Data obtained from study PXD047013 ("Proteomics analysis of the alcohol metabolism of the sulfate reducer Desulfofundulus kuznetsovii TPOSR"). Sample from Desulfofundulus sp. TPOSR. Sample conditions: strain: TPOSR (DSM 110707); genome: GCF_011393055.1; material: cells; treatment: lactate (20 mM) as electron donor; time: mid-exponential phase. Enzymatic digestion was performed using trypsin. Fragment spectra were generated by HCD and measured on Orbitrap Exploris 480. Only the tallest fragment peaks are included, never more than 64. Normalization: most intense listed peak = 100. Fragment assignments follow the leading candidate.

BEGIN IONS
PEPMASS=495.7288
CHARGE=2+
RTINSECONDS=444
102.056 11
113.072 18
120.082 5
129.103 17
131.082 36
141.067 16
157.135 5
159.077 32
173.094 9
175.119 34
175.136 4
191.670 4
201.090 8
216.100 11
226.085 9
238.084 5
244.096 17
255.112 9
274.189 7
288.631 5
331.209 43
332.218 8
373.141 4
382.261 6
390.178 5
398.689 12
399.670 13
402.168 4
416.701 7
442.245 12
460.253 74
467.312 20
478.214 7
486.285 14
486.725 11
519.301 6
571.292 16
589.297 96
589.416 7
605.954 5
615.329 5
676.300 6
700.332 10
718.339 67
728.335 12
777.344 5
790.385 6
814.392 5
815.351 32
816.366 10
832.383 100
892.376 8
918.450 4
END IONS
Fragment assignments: 102.06: Imm-E, 131.08: a_2, 141.07: b_2-H2O, 159.08: b_2, 175.12: y_1, 216.10: TN internal, 226.09: NE-H2O internal, 244.10: NE internal, 255.11: b_3-H2O, 274.19: y_2, 331.21: y_3, 402.17: b_4, 442.25: y_4-H2O, 460.25: y_4, 486.73: parent-H2O^2, 571.29: y_5-H2O, 589.30: y_5, 700.33: y_6-H2O, 718.34: y_6, 815.35: y_7-NH3, 832.38: y_7
Call: GTNEEEGVR 99%
Mass error: +1.7 ppm; Matched intensity: 72%; Cleavages seen: 7 of 8; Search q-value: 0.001; Source protein: Succinate--CoA ligase [ADP-forming] subunit beta (sucC, A0A1M6BK30); Observed mass: 989.443 Da; Peptide ends: one end was not made by the enzyme